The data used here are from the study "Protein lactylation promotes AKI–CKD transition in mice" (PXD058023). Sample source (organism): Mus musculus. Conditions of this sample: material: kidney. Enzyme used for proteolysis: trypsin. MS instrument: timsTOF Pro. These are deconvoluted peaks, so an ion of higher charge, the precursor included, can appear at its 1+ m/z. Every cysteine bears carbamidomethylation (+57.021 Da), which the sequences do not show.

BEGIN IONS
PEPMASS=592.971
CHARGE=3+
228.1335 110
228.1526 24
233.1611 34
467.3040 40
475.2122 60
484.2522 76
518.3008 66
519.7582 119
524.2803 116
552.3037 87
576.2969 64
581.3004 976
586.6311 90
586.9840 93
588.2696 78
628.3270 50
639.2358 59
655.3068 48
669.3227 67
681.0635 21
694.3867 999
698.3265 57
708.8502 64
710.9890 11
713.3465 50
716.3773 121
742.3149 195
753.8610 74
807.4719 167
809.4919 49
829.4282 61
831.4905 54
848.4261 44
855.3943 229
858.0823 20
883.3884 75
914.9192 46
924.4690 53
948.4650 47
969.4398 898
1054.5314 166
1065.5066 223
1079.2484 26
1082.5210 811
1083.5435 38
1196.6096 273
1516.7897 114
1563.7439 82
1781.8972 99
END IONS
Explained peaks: 524.2803 y(4), 581.3004 y(5), 694.3867 y(6), 807.4719 y(7), 742.3149 b(7), 855.3943 b(8), 969.4398 b(9), 1082.5210 b(10), 1065.5066 b(10)-NH3, 1054.5314 a(10), 586.6311 precursor-H2O^3, 228.1335 internal-LN
Shortlist:
1. DPHSSAFLNLIGYVSR with an M+1 precursor - probable, 90%
Modified residues: none; Chemical formula: C80H122N22O24; Calculated monoisotopic mass: 1774.9002 Da; Bond coverage: 6 of 15; Source protein: Biliverdin reductase A (Blvra, Q9CY64); Location: 29-44; Taxon: Mus musculus; Order not fixed by the main ion series: D1-F7, Y13-R16